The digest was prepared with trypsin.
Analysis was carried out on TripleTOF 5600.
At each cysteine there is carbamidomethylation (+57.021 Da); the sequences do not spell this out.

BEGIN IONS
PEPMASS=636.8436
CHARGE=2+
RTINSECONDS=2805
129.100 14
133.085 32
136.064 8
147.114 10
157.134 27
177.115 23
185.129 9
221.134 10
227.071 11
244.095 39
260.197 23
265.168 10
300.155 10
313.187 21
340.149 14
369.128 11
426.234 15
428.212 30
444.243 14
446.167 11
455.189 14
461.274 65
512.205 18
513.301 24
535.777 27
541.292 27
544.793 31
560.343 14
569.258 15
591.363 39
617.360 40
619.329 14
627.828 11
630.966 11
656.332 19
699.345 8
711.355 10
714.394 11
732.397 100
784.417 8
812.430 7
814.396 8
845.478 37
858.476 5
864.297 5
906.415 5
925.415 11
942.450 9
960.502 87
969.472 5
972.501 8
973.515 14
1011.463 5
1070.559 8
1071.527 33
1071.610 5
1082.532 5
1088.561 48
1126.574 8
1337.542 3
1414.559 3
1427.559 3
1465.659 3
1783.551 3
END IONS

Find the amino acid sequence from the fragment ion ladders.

For the precursor at m/z 636.8436 in charge state 2+, the neutral mass is 1271.673 Da.

The y-ion series, read from the C-terminus, with a start of 19.018 (water plus a proton):
y1 147.114: +128.096 = K
y2 260.197: +113.083 = L/I
y4 461.274: +201.077 = a gap that may be N + S (this step gives no order)
y5 560.343: +99.069 = V
y6 617.360: +57.017 = G
y7 732.397: +115.037 = D
y8 845.478: +113.081 = L/I
y9 960.502: +115.024 = D
y10 1088.561: +128.059 = Q
Spacing between the final y ion and MH+: 184.12 = a gap that may be A + L/I (this step gives no order)

b series (read from the N-terminus; start 1.007, a proton):
b2 185.129: +184.122 = a gap that may be A + L/I (this step gives no order)
b3 313.187: +128.058 = Q
b4 428.212: +115.025 = D
b5 541.292: +113.080 = L/I
b6 656.332: +115.040 = D
b(n) 812.430: +156.098 = a gap that may be R, or G + V (this step gives no order)
b(n) 1126.574: +314.144 = a gap that may be Q + W (this step gives no order)
Whole peptide (MH+, less water) minus the last b ion: 128.10 = K

Result: <gap 184.122>QDLDGV<gap 201.077>LK, incomplete where a mass is shown. Mass does not tell L from I, so L stands for either.

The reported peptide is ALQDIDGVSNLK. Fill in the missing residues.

- AL: calculated 184.121, observed 184.122
- SN: calculated 201.075, observed 201.077
Peptide mass: 1271.672 Da (calculated).

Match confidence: 99%
Peak assignments: y1 at 147.114 | y2 at 260.197 | y4 at 461.274 | y5 at 560.343 | y6 at 617.360 | y7 at 732.397 | y8 at 845.478 | y9 at 960.502 | y10 at 1088.561 | y10++ at 544.793 | b2 at 185.129 | b3 at 313.187 | b4 at 428.212 | b5 at 541.292 | b6 at 656.332 | b8 at 812.430 | b11 at 1126.574 | y4-NH3 at 444.243 | y10-H2O at 1070.559 | y10-NH3 at 1071.527 | y10-H2O++ at 535.777 | a2 at 157.134 | a5 at 513.301 | a8 at 784.417 | precursor-H2O++ at 627.828 | int QD at 244.095